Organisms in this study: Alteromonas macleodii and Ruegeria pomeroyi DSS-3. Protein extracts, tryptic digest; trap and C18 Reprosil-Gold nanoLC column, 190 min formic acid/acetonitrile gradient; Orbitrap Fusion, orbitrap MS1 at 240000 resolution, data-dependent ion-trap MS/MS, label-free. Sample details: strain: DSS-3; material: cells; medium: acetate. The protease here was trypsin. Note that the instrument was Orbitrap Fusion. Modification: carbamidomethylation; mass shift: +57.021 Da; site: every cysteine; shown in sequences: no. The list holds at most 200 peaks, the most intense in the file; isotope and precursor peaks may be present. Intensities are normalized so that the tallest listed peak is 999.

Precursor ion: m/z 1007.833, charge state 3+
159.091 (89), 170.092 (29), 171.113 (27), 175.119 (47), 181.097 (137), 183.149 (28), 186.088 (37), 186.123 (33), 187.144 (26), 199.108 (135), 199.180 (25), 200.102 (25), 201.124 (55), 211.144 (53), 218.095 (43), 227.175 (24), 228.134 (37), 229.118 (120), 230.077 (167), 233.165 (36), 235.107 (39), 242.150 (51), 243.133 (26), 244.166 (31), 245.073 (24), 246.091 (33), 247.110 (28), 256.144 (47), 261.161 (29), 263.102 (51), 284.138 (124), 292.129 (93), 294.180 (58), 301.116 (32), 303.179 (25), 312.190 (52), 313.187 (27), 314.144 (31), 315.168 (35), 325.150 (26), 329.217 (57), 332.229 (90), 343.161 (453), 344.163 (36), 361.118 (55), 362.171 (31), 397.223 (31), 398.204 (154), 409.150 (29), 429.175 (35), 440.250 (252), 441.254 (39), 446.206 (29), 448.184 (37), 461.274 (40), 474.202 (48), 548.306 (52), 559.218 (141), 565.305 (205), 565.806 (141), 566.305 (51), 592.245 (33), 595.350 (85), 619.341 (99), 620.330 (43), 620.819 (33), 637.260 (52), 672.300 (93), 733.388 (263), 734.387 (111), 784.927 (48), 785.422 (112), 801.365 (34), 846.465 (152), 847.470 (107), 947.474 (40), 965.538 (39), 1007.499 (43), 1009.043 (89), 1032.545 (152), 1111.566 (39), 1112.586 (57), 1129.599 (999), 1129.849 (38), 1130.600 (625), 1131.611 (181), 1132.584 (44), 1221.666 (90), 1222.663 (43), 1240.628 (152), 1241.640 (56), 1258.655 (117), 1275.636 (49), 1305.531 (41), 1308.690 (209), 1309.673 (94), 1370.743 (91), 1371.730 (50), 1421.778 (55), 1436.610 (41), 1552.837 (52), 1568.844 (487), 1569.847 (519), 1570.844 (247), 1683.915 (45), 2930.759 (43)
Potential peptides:
* LDNMYQFDNAQLPTLQPWINASEGKK, 0.99
Modifications: none
Chemical formula: C135H205N35O42S
Calculated monoisotopic mass: 3020.4702 Da
Share of listed intensity explained: 76%
Protein: Oligopeptide ABC transporter, periplasmic oligopeptide-binding protein (SPO0560, Q5LVY4)
Protein's organism: Ruegeria pomeroyi
Observed mass: 3020.477 Da
Ion assignments: 332.23 y3, 461.27 y4, 548.31 y5, 619.34 y6, 733.39 y7, 846.47 y8, 1032.55 y9, 1129.60 y10, 565.31 y10++, 1370.74 y12, 1568.84 y14, 784.93 y14++, 229.12 b2, 343.16 b3, 474.20 b4, 637.26 b5, 1240.63 y11-NH3, 620.33 y11-H2O++, 620.82 y11-NH3++, 325.15 b3-H2O, 1436.61 b12-NH3, 201.12 a2, 315.17 a3, 446.21 a4, 171.11 internal-PT-CO, 181.10 internal-PT-H2O, 183.15 internal-LP-CO, 186.09 internal-NA, 186.12 internal-GK, 199.11 internal-PT, 200.10 internal-AQ, 211.14 internal-LP, 218.10 internal-NM-CO, 228.13 internal-IN, 230.08 internal-DN, 235.11 internal-FD-CO, 242.15 internal-QL, 246.09 internal-NM, 256.14 internal-PW-CO, 263.10 internal-FD, 284.14 internal-PW, 292.13 internal-YQ, 294.18 internal-LPT-H2O, 301.12 internal-DNA, 312.19 internal-LPT, 313.19 internal-AQL, 314.14 internal-NAQ, 361.12 internal-DNM, 397.22 internal-PWI, 429.18 internal-DNAQ, 440.25 internal-QLPT, 448.18 internal-FDNA, 159.09 imm(W), 344.16 b3 13C, 441.25 internal-QLPT 13C, 565.81 y10++ 13C, 566.31 y10++ 13C2, 734.39 y7 13C, 847.47 y8 13C, 1130.60 y10 13C, 1131.61 y10 13C2, 1241.64 y11-NH3 13C, 1569.85 y14 13C, 1570.84 y14 13C2